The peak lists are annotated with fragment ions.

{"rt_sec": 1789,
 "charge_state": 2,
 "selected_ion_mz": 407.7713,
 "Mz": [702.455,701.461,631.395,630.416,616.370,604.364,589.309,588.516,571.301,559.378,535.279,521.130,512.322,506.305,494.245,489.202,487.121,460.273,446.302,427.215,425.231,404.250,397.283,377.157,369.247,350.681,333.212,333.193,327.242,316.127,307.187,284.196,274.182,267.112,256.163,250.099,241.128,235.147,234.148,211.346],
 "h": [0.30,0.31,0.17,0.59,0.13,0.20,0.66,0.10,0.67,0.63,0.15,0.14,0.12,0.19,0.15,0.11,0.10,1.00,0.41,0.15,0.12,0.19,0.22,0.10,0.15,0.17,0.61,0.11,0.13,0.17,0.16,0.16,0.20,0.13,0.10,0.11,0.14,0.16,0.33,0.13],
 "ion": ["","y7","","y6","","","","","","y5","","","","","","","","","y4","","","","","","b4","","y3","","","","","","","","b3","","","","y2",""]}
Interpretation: LAALIVSK
Confidence: firm, 99%
PTMs: none
Elemental formula: C38H71N9O10
Calculated mass: 813.5324 Da
Precursor mass error: -5.3 ppm
Cleavages seen: 6 of 7

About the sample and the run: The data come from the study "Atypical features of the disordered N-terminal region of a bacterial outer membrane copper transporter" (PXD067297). The specimen is from Caulobacter vibrioides NA1000. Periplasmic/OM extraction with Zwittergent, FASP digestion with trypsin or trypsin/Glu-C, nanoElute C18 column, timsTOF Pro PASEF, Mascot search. Experimental condition: strain: NA1000; medium: PYE. Enzymatic digestion was performed using trypsin. Instrument = timsTOF Pro.